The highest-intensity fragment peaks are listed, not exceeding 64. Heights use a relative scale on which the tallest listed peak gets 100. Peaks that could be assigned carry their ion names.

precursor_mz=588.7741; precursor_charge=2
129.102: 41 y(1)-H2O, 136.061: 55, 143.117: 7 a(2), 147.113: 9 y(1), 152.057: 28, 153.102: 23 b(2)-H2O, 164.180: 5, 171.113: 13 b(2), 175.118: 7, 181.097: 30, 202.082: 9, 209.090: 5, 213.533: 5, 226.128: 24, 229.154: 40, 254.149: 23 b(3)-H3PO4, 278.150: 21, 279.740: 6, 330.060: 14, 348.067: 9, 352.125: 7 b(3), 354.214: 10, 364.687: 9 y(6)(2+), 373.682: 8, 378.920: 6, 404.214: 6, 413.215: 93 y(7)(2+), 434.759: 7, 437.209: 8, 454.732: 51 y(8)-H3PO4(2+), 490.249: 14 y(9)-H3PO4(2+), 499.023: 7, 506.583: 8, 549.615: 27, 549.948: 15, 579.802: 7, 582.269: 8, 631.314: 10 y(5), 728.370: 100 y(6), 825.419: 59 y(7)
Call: VAT(ph)PPNQNQK
Estimated probability: 99%
Modifications: phosphorylation on T3; Formula: C46H78N15O19P; Theoretical neutral mass: 1175.5336 Da; Share of listed intensity explained: 55%; Bond coverage: 5 of 9; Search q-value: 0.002; From protein: Transmembrane protein 214 (TMEM214, Q6NUQ4); Location: 95-104

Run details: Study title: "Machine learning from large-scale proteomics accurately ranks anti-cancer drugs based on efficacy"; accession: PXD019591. Source organism: Homo sapiens. Experimental condition: material: cancer cell line. enzyme=trypsin. Acquisition instrument: Q Exactive Plus.